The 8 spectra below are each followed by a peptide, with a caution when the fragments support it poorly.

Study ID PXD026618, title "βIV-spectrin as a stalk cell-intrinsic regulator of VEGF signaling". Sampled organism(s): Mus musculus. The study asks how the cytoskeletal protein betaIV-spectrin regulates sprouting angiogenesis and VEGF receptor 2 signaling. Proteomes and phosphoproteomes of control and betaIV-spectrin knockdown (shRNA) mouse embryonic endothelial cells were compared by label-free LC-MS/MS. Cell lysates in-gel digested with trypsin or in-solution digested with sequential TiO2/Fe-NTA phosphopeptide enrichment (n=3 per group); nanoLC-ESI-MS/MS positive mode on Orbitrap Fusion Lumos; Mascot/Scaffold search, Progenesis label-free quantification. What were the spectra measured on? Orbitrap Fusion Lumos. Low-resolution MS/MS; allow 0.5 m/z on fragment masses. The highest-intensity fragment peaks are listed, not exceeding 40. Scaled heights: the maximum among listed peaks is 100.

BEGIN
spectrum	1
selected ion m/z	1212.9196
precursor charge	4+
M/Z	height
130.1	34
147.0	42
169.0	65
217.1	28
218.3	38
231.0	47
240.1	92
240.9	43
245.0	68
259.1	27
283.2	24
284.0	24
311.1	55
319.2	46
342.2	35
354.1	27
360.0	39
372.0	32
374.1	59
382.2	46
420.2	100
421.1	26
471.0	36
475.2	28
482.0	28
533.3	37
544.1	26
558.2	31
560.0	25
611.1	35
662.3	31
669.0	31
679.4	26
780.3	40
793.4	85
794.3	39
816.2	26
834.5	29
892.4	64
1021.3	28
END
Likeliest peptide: unknown

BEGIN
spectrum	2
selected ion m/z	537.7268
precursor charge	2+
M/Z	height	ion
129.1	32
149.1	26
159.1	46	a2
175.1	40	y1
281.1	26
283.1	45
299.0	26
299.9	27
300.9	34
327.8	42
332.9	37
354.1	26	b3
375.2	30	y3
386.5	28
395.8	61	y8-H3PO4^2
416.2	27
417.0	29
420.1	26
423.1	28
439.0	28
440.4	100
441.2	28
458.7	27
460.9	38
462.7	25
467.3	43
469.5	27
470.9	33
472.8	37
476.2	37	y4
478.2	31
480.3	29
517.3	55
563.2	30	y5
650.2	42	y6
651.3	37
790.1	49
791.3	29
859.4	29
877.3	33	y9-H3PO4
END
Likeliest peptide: VSS(+79.97)ASSTAER, 0.75; else VS(+79.97)SASSTAER, 0.25
Positional isomers that this scan does not fully resolve.
Organism: Mus musculus

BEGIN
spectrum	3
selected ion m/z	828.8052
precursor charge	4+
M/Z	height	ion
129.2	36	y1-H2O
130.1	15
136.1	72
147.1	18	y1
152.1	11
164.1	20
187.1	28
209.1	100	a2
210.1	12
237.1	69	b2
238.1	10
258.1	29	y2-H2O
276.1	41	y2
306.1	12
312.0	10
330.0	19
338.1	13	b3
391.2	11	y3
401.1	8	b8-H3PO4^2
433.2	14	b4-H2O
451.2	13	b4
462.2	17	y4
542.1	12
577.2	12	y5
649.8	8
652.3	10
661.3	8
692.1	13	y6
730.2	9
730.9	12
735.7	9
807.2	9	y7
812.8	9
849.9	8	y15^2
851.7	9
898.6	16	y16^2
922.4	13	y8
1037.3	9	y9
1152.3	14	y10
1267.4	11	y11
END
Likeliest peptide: HVTLPSS(+79.97)PRS(+79.97)NT(+79.97)PMGDKDDDDDDDADEK, 0.40; else HVTLPS(+79.97)S(+79.97)PRSNT(+79.97)PMGDKDDDDDDDADEK, 0.35; else HVTLPS(+79.97)S(+79.97)PRS(+79.97)NTPMGDKDDDDDDDADEK, 0.15; else HVTLPS(+79.97)SPRS(+79.97)NT(+79.97)PMGDKDDDDDDDADEK, 0.10
Positional isomers that this scan does not fully resolve.
Organism: Mus musculus

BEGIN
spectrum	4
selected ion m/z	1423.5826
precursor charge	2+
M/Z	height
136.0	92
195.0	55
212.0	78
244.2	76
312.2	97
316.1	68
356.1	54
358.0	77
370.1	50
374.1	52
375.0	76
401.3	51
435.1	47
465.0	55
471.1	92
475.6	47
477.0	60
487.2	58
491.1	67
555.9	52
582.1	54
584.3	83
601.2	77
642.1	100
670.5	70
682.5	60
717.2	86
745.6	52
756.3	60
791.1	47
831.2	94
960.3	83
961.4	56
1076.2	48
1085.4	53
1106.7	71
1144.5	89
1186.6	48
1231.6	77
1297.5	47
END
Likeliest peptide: no confident match

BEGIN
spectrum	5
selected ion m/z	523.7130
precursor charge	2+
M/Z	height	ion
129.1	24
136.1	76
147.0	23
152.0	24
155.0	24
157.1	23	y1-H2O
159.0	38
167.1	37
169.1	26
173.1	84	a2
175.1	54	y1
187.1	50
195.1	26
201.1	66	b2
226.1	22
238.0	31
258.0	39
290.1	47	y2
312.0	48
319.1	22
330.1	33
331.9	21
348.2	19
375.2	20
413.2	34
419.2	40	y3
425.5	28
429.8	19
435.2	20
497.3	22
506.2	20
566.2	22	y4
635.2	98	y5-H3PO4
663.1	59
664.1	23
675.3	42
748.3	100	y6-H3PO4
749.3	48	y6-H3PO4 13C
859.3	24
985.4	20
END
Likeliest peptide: AEIS(+79.97)FEDR, 0.99
Modified residues: phosphorylation on S4
Organism: Mus musculus
Residues the ladder does not order: A1-E2, I3-S4

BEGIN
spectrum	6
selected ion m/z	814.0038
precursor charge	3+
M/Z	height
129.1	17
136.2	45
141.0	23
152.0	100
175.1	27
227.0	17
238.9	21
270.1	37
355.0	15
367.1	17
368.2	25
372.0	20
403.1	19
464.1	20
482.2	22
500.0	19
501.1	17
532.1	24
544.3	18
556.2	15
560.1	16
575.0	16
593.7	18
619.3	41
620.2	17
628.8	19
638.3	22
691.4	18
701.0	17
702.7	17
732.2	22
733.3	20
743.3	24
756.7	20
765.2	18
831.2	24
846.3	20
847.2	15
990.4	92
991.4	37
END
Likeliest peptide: no reliable match

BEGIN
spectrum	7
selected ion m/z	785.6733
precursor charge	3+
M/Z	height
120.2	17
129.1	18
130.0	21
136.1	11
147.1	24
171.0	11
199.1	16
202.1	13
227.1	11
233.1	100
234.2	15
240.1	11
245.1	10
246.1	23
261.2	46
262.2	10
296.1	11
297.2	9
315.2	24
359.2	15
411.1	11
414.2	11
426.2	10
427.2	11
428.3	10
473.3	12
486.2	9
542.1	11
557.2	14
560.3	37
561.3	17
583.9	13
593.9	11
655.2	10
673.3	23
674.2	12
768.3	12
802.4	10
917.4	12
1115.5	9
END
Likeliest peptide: unassigned

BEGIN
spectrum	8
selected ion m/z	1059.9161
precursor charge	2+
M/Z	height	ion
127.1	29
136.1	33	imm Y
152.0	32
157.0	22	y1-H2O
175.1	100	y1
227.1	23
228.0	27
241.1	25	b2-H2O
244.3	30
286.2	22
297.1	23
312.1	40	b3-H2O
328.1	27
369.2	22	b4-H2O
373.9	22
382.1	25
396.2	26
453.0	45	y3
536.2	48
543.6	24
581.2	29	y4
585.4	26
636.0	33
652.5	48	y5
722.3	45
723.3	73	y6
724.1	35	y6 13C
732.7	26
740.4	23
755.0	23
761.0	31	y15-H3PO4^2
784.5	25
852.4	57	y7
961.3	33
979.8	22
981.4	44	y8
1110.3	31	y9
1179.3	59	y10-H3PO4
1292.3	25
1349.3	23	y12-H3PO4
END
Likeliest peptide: EEAGGGGGGGIS(+79.97)EEEAAQYDR, 0.99
Modified residues: phosphorylation on S12
Organism: Mus musculus
Residues the ladder does not order: E1-S12, Y19-D20